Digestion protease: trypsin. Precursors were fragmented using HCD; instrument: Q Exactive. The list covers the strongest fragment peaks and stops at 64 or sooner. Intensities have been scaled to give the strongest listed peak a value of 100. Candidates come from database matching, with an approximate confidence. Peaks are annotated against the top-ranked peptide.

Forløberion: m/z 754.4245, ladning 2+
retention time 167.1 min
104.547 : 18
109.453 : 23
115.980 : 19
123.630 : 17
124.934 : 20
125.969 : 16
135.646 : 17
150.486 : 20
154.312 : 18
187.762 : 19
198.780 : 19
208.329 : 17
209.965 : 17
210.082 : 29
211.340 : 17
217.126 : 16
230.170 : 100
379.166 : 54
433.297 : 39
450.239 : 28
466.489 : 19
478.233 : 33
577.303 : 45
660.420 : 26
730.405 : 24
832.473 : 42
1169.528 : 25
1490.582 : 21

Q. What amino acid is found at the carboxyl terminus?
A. K, lysine.

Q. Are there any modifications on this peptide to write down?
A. Yes, this peptide has a TMT 6/10/11-plex tag on the N-terminus, methylthio (MMTS) blocking on C1 and a TMT 6/10/11-plex tag on K11.

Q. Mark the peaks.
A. 230.170 [intact tag] | 379.166 [b1] | 433.297 [y2] | 450.239 [a2] | 478.233 [b2] | 577.303 [b3] | 660.420 [y5] | 832.473 [y7]

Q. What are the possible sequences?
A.
* (+229.16)-C(+45.99)VVVGDGAVGK(+229.16) | 0.99

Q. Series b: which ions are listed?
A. b1, b2 and b3.

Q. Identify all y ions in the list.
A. y2, y5 and y7.